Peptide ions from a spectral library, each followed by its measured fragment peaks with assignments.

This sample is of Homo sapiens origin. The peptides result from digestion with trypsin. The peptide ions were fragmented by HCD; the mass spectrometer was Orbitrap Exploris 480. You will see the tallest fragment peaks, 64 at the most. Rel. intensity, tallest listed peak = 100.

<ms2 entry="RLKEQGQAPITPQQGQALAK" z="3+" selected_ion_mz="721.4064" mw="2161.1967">
<m_z>2036.489 1251.707 1222.689 1205.685 1172.063 1041.560 962.490 940.519 911.513 894.484 884.498 883.515 845.435 843.478 840.457 715.411 694.335 689.338 623.251 587.349 547.330 539.257 521.298 504.781 490.784 470.765 469.259 442.263 438.737 400.739 312.194 298.370 294.182 274.131 270.193 240.099 228.492 228.461 226.118 218.151 211.145 183.150 175.119 130.086 129.103</m_z>
<intensity>9 13 16 10 11 36 9 100 64 10 9 33 10 14 16 10 14 14 40 9 12 8 10 20 10 38 11 13 8 13 11 8 8 17 9 8 15 52 9 9 10 22 8 12 38</intensity>
<ann>"" "y12+" "b11+" "b11-NH3+" "" "y10+" "" "y9+" "b8+" "b8-NH3+" "" "a8+" "" "y8+" "b7+" "y7+" "" "" "" "y6+" "" "internal PQQGQ" "y10++" "b9++" "" "y9++" "" "" "" "" "internal PIT" "" "y6++" "" "b2+" "" "" "" "internal PQ" "y2+" "internal PI" "internal PI-CO" "" "y1-NH3+" "y1-H2O+"</ann>
</ms2>
Reliability: near certain

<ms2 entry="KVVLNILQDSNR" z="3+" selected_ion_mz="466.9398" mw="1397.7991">
<m_z>732.361 697.323 676.346 671.332 667.448 656.407 650.423 640.341 639.453 622.430 619.278 617.274 602.254 601.268 579.288 560.302 554.365 549.299 537.339 511.302 492.784 491.220 486.741 440.318 438.327 398.219 376.193 359.167 341.218 327.245 327.199 301.138 289.162 272.135 251.153 249.161 249.124 244.166 242.154 233.132 228.489 228.457 228.134 221.129 213.159 204.133 201.123 200.140 197.165 197.128 185.165 183.149 175.119 173.129 169.134 165.102 159.092 158.092 155.082 147.112 136.076 130.087 129.102 120.081</m_z>
<intensity>24 4 5 6 42 6 15 4 11 5 100 4 28 16 5 6 27 5 41 4 4 47 4 8 10 9 44 4 5 7 9 8 5 5 7 4 4 5 6 4 6 13 8 5 7 7 5 5 6 4 8 9 27 5 6 4 4 6 4 8 35 6 33 40</intensity>
<ann>"y6+" "" "" "" "b6+" "" "b6-NH3+" "" "a6+" "" "y5+" "" "y5-NH3+" "y5-H2O+" "" "" "b5+" "" "b5-NH3+" "" "" "y4+" "" "b4+" "" "" "y3+" "y3-NH3+" "internal LNI" "" "internal VLN" "y5-H2O++" "y2+" "y2-NH3+" "" "" "" "" "" "" "" "" "internal LN" "" "internal VL" "" "" "internal LN-CO" "" "" "internal VL-CO" "" "y1+" "" "" "" "" "y1-NH3+" "" "" "" "" "" ""</ann>
</ms2>
Reliability: near certain

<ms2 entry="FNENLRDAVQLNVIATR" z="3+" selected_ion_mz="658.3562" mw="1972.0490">
<m_z>1187.584 1159.576 1074.539 1059.521 1031.521 1015.575 965.470 960.455 944.533 943.432 918.972 914.533 913.497 903.435 902.450 897.512 882.550 856.481 847.966 831.457 792.454 791.958 786.940 786.469 774.385 758.397 745.281 692.911 692.404 684.368 673.399 640.222 594.293 559.357 524.282 481.237 466.732 460.288 458.223 347.203 322.154 304.133 276.168 262.119 245.092 244.166 243.135 228.470 228.135 217.098 215.140 205.065 201.124 197.129 193.097 191.082 186.124 175.119 147.113 147.044 136.076 130.087 129.102 120.081</m_z>
<intensity>16 7 6 31 13 8 7 17 8 10 8 22 15 9 6 9 12 23 12 10 12 9 18 54 10 7 6 6 6 10 58 13 9 20 11 7 9 38 6 18 7 18 8 16 9 11 7 29 11 10 10 11 7 7 13 12 7 31 11 8 73 6 24 100</intensity>
<ann>"b10+" "" "" "b9+" "a9+" "" "" "b8+" "" "b8-NH3+" "" "y8+" "y16++" "" "" "y8-NH3+" "" "y15++" "y15-NH3++" "" "y14++ M+1" "y14++" "" "" "b6+" "" "" "" "" "" "y6+" "" "b10++" "y5+" "" "" "" "y4+" "" "y3+" "" "" "y2+" "b2+" "b2-NH3+" "" "" "" "internal NL" "" "" "" "" "" "" "" "" "y1+" "" "" "" "" "" "Imm-F"</ann>
</ms2>
Reliability: near certain

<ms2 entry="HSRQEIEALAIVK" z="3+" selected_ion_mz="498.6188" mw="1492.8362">
<m_z>1135.595 992.444 991.427 951.466 752.310 747.313 743.384 678.893 650.263 642.335 638.306 605.230 568.296 553.318 547.278 532.777 523.771 518.781 495.268 476.235 474.195 467.232 462.236 449.288 440.715 406.565 400.561 385.204 376.195 374.161 362.198 358.208 350.219 344.201 332.207 319.654 301.188 293.676 275.125 246.181 240.134 239.114 237.135 231.150 228.461 217.134 215.139 209.140 204.134 201.124 197.129 195.087 186.126 185.165 181.098 175.119 173.128 159.077 147.113 136.076 130.086 130.065 129.102 120.081</m_z>
<intensity>18 6 13 15 6 45 8 8 9 6 5 19 42 8 6 52 7 9 8 83 28 6 5 18 19 6 16 7 13 5 7 12 10 5 10 12 5 8 8 17 7 5 21 6 20 12 10 24 8 8 8 8 5 8 7 21 18 6 56 51 40 6 100 74</intensity>
<ann>"b10+" "" "" "b8+" "" "" "" "y12++" "" "" "b5+" "" "b10++" "" "" "b9++" "b9-H2O++" "" "" "b8++" "" "b8-H2O++" "" "" "b7++" "" "" "" "b6++" "" "" "" "" "" "" "b5++" "" "" "" "y2+" "" "" "" "" "" "" "" "" "" "" "" "" "" "" "" "" "" "" "y1+" "" "y1-NH3+" "" "y1-H2O+" ""</ann>
</ms2>
Reliability: near certain